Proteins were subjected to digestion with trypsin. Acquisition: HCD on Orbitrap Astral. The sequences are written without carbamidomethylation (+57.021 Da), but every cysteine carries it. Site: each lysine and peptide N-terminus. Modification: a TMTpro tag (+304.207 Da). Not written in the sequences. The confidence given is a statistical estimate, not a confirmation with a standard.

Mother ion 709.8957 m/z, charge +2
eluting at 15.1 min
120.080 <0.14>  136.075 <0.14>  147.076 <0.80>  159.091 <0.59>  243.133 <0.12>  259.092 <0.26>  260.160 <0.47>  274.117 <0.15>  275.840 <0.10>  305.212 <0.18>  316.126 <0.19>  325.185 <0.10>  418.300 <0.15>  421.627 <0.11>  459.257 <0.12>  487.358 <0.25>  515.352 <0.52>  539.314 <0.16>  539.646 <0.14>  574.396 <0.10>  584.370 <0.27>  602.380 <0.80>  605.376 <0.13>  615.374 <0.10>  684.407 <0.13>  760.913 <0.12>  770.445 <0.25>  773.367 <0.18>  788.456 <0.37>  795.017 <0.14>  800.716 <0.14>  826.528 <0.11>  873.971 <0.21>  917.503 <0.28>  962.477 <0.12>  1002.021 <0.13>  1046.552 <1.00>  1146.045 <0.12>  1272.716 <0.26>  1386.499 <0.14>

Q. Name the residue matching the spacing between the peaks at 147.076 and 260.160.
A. The gap is 113.084, which matches leucine or isoleucine (L/I), residue mass 113.084.

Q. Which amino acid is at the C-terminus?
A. Glutamine (Q).

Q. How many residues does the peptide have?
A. Length: 9 residues.

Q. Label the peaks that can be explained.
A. 147.076 -> y1+, 260.160 -> y2+, 515.352 -> b2+, 602.380 -> b3+, 788.456 -> b4+, 917.503 -> b5+, 1046.552 -> b6+, 1272.716 -> b8+, 243.133 -> y2-NH3+, 584.370 -> b3-H2O+, 770.445 -> b4-H2O+, 487.358 -> a2+, 574.396 -> a3+, 259.092 -> int. EE, 274.117 -> int. SW, 316.126 -> int. WE, 159.091 -> Imm-W, 305.212 -> cleaved tag

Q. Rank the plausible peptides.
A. {"PISWEELLQ": "99%"}

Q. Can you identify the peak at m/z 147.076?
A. m/z 147.076 is assigned as y1+, that is, the last residue (Q), charge 1+.

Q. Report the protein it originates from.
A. Striatin-interacting protein 1 (STRIP1, Q5VSL9), residues 829 to 837.

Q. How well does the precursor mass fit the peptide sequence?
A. Theoretical m/z = 709.8962, thus error = -0.7 ppm.